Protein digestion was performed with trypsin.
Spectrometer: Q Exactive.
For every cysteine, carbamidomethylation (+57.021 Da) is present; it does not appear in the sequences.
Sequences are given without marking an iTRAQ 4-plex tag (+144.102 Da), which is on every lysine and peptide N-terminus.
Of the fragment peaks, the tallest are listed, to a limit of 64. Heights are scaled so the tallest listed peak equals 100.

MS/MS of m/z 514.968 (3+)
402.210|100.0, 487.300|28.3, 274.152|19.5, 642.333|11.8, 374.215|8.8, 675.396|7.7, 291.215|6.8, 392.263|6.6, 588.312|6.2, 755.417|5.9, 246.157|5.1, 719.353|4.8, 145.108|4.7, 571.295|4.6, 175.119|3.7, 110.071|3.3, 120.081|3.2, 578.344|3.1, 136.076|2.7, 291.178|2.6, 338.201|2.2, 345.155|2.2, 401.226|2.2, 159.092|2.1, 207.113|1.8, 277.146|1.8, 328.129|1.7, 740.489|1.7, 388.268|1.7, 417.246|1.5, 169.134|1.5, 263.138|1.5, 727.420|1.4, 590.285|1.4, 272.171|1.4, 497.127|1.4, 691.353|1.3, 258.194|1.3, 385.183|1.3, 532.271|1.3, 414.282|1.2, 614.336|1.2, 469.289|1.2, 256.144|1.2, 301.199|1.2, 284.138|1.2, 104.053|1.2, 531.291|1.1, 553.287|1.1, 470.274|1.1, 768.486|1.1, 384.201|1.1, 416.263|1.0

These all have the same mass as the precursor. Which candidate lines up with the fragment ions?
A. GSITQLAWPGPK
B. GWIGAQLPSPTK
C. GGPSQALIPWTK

Pick C, GGPSQALIPWTK.

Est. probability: 0.99
Ions assigned: {"b6": 642.333, "y4": 675.396, "y1": 291.215, "y2": 392.263, "b7": 755.417, "tag ion": 145.108, "b5": 571.295, "y3": 578.344, "y4²⁺": 338.201, "immonium W": 159.092, "a7": 727.420, "a6": 614.336, "b5-H2O": 553.287}